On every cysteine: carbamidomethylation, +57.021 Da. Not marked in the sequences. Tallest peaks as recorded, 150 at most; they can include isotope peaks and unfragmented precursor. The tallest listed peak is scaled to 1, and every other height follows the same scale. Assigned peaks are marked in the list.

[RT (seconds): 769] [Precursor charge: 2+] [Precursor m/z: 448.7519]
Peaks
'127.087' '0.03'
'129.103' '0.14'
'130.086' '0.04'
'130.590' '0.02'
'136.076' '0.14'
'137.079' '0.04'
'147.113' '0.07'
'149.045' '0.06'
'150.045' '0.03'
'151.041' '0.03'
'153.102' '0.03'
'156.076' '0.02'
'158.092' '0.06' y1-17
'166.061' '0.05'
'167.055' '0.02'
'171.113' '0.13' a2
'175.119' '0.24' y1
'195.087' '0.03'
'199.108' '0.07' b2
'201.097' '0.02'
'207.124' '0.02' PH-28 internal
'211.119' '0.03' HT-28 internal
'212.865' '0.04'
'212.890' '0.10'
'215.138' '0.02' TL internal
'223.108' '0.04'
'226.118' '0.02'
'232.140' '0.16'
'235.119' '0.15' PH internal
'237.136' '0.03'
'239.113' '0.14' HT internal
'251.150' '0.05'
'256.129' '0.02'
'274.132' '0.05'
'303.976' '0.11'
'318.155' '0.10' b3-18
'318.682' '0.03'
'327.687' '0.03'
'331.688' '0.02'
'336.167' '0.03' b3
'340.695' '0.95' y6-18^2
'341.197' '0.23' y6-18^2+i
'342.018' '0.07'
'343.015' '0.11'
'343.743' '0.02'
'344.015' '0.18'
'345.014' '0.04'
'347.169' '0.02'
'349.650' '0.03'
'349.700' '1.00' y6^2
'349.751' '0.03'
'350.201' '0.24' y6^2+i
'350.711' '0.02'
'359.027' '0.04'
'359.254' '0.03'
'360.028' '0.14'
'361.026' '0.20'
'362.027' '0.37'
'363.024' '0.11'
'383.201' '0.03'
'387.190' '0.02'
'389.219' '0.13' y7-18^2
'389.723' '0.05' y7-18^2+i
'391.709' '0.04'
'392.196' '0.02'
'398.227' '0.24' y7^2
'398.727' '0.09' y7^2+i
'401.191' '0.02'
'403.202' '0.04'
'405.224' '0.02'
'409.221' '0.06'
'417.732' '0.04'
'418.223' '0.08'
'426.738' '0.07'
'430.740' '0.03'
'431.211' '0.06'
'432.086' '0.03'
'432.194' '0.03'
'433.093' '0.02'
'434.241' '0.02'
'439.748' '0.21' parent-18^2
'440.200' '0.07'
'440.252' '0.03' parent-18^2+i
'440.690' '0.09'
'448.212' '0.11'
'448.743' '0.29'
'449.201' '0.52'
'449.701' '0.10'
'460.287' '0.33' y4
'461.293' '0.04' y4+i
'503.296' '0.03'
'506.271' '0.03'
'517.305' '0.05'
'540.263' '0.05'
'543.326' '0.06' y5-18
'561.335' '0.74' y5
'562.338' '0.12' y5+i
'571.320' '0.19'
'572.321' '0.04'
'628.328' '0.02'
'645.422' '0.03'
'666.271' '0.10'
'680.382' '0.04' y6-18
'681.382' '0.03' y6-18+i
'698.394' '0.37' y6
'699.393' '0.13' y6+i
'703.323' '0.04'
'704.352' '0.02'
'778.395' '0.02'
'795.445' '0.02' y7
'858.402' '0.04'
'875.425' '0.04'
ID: TPHTATLR
Probability: 98%
Close rivals: none
Modified residues: none
Calculated mass: 895.4876 Da
Precursor mass error: +1.9 ppm
Matched intensity: 53%
Bonds covered: 5 of 7
Protein match: Glycine--tRNA ligase (GARS1, P41250)
Neutral mass: 895.489 Da

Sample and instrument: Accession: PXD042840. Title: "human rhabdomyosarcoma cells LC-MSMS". The specimen is from Homo sapiens. The sample: strain: RD cell line; EV-A71 strain H; material: cells; medium: DMEM with 2% FBS; treatment: EV-A71 infection + Pien Tze Huang; dose: 20 µg/mL Pien Tze Huang; MOI 0.01; time: 24 h. The peptides result from digestion with trypsin. Mass spectrometer Q Exactive HF, fragmentation HCD.